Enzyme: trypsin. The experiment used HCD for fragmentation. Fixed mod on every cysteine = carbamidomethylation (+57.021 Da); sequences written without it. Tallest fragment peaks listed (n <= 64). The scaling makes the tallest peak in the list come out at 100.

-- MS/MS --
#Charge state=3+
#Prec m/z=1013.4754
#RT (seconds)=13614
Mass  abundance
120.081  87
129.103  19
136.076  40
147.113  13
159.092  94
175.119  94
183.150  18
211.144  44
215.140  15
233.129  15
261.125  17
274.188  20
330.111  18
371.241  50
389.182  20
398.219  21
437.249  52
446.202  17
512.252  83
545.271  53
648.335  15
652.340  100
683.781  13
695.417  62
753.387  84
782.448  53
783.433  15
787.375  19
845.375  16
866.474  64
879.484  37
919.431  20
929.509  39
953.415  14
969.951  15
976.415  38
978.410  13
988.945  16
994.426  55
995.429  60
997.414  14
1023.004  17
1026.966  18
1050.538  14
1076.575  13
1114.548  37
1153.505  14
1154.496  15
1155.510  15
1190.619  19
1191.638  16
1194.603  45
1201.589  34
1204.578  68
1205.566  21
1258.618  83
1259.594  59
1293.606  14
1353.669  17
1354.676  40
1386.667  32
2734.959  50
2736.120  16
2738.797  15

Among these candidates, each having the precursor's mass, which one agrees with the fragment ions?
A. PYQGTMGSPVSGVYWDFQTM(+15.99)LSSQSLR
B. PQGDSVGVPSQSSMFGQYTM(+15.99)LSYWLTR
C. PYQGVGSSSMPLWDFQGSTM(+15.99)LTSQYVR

Answer: C
The b and y ion matches total 4 for A, 1 for B and 17 for C.

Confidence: near certain
Explained peaks: 175.12 (y1 +R), 274.19 (y2 +V), 437.25 (y3 +Y), 652.34 (y5 +SQ), 753.39 (y6 +T), 866.47 (y7 +L), 1114.55 (y9 +TM(+15.99)), 1201.59 (y10 +S), 1258.62 (y11 +G), 1386.67 (y12 +Q), 1023.00 (y17^2), 261.13 (b2 +PY), 389.18 (b3 +Q), 446.20 (b4 +G), 545.27 (b5 +V), 994.43 (b10), 1204.58 (b12 +PL), 1194.60 (y11-64), 845.38 (b9-18), 976.42 (b10-18), 233.13 (a2), 183.15 (internal PL-28), 211.14 (internal PL), 215.14 (internal LT), 512.25 (internal PLWD), 787.38 (internal PLWDFQ), 120.08 (immonium F), 136.08 (immonium Y), 159.09 (immonium W), 995.43 (b10 13C)